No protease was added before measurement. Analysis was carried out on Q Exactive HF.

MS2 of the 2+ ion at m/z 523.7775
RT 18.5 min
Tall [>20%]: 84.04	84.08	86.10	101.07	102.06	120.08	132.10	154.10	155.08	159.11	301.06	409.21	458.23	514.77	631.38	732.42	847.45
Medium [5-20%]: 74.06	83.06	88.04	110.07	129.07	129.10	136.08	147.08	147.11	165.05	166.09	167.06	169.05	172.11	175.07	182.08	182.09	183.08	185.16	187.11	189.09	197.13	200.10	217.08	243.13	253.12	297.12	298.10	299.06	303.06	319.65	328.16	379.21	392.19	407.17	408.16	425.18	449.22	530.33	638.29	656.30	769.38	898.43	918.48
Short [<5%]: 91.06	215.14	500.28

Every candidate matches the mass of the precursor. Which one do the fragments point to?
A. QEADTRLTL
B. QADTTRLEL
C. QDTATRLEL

(B)

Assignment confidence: confident
Peaks accounted for: imm(T) = 74.06, imm(E-H2O) = 84.04, imm(L/I) = 86.10, imm(D) = 88.04, a1 = 101.07, imm(E) = 102.06, y1 = 132.10, a2 = 172.11, b2-H2O = 182.09, b2-NH3 = 183.08, int(DT-CO) = 189.09, b2 = 200.10, int(DT) = 217.08, y2-H2O = 243.13, b3-H2O = 297.12, b3-NH3 = 298.10, b6-H2O++ = 328.16, b8-H2O++ = 449.22, b8++ = 458.23, int(TRLE) = 500.28, p-H2O++ = 514.77, y4 = 530.33, y5 = 631.38, b6-NH3 = 656.30, y6 = 732.42, b7-NH3 = 769.38, y7 = 847.45, b8-NH3 = 898.43, y8 = 918.48